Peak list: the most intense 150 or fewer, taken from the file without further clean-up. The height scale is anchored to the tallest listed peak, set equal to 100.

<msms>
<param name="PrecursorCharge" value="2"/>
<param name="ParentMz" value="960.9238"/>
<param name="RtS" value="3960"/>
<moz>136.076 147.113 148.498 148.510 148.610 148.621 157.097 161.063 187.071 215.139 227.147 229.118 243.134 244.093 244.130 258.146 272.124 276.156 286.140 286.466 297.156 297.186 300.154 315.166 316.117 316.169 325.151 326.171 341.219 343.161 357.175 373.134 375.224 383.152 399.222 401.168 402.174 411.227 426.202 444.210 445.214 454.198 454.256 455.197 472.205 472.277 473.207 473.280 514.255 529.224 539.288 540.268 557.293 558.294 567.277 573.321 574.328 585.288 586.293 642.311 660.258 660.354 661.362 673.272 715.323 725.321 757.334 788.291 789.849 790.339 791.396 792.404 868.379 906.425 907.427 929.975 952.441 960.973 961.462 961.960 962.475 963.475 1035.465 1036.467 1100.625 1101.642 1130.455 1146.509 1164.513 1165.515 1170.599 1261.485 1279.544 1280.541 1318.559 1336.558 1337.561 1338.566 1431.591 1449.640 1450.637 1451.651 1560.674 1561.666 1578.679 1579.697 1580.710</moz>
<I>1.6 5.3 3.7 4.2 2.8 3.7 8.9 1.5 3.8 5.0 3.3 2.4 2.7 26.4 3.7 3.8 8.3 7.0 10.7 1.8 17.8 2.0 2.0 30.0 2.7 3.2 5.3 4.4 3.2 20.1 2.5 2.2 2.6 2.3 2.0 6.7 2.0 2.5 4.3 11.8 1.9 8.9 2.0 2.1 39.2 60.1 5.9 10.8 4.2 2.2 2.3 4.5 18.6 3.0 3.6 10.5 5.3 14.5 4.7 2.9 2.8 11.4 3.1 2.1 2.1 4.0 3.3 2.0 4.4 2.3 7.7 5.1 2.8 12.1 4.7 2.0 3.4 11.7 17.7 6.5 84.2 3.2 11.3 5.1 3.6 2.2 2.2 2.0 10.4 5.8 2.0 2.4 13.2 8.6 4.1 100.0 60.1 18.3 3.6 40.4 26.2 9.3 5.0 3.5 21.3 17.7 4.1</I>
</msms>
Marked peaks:
147.11,y1
276.16,y2
375.22,y3
472.28,y4
573.32,y5
660.35,y6
791.40,y7
906.43,y8
1035.47,y9
1164.51,y10
1279.54,y11
1336.56,y12
1449.64,y13
725.32,y13++
1578.68,y14
789.85,y14++
187.07,b2
244.09,b3
343.16,b4
472.21,b5
585.29,b6
642.31,b7
757.33,b8
1130.46,b11
1261.49,b12
258.15,y2-H2O
1146.51,y10-H2O
1318.56,y12-H2O
1560.67,y14-H2O
325.15,b4-H2O
454.20,b5-H2O
567.28,b6-H2O
315.17,a4
444.21,a5
557.29,a6
157.10,int GV
215.14,int EI-CO
229.12,int VE
243.13,int EI
272.12,int DGV
286.14,int GVE
300.15,int EIG
326.17,int PVE
399.22,int GVEI
401.17,int DGVE
316.17,a4 isotope
402.17,int DGVE isotope
445.21,a5 isotope
455.20,b5-H2O isotope
473.21,b5 isotope
473.28,y4 isotope
558.29,a6 isotope
574.33,y5 isotope
586.29,b6 isotope
661.36,y6 isotope
792.40,y7 isotope
907.43,y8 isotope
1036.47,y9 isotope
1165.52,y10 isotope
1280.54,y11 isotope
1337.56,y12 isotope
1338.57,y12 2nd isotope
1450.64,y13 isotope
1451.65,y13 2nd isotope
1561.67,y14-H2O isotope
Sequence: ADGVEIGDEEDMSTPVEK, probability 0.99
PTMs: none
Elemental formula: C78H125N19O35S
Mass error: +1.3 ppm
Matched intensity: 75%
Cleavages seen: 16 of 17
Protein: Aspartate--tRNA ligase, cytoplasmic (WBGene00090213, A0A2A6BQB3)
Residues: 373-390
Organism: Pristionchus pacificus
Neutral mass: 1919.833 Da

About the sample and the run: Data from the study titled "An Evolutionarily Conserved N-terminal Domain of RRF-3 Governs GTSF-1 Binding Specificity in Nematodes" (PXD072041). The study's record names Caenorhabditis briggsae and Pristionchus pacificus. Enzyme: trypsin. MS/MS on Q Exactive Plus, fragmentation by HCD.